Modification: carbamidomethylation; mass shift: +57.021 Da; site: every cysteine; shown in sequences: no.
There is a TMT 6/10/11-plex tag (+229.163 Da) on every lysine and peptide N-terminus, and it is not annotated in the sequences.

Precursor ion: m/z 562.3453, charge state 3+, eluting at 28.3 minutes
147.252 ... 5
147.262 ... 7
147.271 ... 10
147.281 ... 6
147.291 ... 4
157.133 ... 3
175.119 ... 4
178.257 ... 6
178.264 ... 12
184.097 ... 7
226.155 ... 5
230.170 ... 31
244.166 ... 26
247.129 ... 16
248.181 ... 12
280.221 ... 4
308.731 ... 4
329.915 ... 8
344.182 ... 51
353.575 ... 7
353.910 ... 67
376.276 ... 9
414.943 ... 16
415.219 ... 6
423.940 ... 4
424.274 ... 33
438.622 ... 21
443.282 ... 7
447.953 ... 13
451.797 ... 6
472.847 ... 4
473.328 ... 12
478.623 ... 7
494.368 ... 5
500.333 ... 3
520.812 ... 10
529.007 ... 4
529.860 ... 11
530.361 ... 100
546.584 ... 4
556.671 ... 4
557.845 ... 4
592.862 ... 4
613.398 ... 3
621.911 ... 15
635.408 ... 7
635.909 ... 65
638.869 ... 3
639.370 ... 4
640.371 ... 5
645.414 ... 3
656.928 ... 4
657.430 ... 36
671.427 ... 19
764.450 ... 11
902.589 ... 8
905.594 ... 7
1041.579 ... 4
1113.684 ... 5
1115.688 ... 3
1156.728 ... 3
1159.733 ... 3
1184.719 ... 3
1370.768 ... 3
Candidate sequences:
1. GKPPSDTAPK (prob. 90%)
Elemental formula: C67[13C]12H132N15[15N]3O21; Calculated monoisotopic mass: 1684.0128 Da; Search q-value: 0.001; From protein: DNA topoisomerase 2 (Top2b, A0A098KXG8); Position in protein: 1484-1493; Protein's organism: Cricetulus griseus; Precursor neutral mass: 1684.014 Da; Order taken from the database: G1-K2, P3-D6, T7-A8
Peak annotations: 376.276 = y1 | 473.328 = y2 | 645.414 = y4 | 1041.579 = y8 | 520.812 = b6++ | 556.671 = prec-NH3+++ | 230.170 = whole tag

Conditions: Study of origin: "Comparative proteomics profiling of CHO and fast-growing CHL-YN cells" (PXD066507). Species of origin: Cricetulus griseus. Experimental condition: tmt channels: CHO-K1-IgG cells, CHL-YN-IgG cells, lung tissue (triplicates); fraction: 12. Enzyme used for proteolysis: trypsin. Instrument: Orbitrap Fusion Lumos, HCD.